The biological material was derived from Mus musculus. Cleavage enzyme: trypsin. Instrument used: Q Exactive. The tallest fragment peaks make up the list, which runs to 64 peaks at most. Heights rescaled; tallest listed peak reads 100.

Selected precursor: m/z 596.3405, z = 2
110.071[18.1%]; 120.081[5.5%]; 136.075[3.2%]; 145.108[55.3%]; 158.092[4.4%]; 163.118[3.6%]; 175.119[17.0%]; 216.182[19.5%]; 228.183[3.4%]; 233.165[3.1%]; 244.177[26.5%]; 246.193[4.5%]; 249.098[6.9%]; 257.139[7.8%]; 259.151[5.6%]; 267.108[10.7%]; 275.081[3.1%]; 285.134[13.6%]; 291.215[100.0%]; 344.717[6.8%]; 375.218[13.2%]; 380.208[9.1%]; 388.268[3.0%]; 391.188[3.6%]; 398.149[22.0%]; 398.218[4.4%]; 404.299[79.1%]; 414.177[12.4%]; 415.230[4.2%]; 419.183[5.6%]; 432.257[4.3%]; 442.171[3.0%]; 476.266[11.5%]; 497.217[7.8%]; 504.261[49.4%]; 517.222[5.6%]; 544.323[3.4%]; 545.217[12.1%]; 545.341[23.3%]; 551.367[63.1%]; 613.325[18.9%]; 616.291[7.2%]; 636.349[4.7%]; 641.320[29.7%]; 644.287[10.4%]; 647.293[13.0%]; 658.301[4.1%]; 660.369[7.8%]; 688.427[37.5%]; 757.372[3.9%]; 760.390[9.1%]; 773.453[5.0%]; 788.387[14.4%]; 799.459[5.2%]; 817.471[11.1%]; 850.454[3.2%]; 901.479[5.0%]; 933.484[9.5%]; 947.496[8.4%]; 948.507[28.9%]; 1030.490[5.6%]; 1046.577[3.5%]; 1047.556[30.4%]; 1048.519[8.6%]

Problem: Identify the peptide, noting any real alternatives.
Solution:
- (itraq4)-VMEHFIK(itraq4): 99%

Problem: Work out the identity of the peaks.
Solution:
H immonium	110.07
F immonium	120.08
tag ion	145.11
a1	216.18
b1	244.18
EH-H2O internal	249.10
HF-CO internal	257.14
EH internal	267.11
HF internal	285.13
y1	291.22
y4 2+	344.72
b2	375.22
MEH internal	398.15
HFI internal	398.22
y2	404.30
EHF internal	414.18
a3	476.27
b3	504.26
MEHF internal	545.22
y3	551.37
a4	613.33
b4	641.32
y4	688.43
a5	760.39
b5	788.39
y5-H2O	799.46
y5	817.47
b6	901.48
y6	948.51

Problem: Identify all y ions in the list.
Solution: y1, y2, y3, y4, y5 and y6.

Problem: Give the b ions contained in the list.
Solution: b1, b2, b3, b4, b5 and b6.